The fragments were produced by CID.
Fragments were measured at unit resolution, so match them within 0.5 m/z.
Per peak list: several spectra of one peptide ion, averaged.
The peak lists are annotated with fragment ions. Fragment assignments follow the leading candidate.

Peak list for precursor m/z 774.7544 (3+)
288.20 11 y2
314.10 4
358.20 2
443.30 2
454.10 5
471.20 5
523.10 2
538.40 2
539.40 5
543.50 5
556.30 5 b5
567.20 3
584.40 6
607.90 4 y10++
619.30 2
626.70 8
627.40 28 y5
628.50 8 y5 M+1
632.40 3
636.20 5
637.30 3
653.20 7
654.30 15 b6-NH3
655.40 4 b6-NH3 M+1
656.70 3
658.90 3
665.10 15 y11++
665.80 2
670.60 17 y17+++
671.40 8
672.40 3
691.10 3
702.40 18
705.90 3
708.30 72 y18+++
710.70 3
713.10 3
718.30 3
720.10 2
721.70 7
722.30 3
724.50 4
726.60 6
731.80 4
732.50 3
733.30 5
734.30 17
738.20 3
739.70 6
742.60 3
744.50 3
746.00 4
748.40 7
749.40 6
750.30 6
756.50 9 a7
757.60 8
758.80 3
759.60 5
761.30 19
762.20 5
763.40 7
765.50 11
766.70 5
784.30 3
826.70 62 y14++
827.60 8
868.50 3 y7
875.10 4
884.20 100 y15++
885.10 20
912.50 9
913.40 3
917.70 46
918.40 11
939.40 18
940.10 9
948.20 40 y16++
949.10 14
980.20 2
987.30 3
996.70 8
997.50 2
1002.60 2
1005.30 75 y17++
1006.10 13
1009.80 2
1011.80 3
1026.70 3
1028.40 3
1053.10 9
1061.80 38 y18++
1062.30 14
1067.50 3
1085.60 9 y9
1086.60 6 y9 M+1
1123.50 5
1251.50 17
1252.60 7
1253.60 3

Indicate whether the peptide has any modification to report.
Yes, list carbamidomethylation on C13.

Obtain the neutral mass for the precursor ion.
M = (m/z − 1.00728) × 3 = 2321.241 Da.

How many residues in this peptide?
Length: 20 residues.

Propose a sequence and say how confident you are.
* SIINQDIPLNEGC[Carbamidomethyl]LKPIEIR: secure, 99%

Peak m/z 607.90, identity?
m/z 607.90 represents y10++, namely the last 10 residues (EGCLKPIEIR), charge 2+.

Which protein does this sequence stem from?
Uncharacterized protein C11D3.14c (SPAC11D3.14c, Q10093), residues 1033 to 1052.

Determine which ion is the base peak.
Peak m/z 884.20 -> y15++: the last 15 residues (DIPLNEGCLKPIEIR), charge 2+.

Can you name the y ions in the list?
y2, y5, y7, y9, y10, y11, y14, y15, y16, y17 and y18.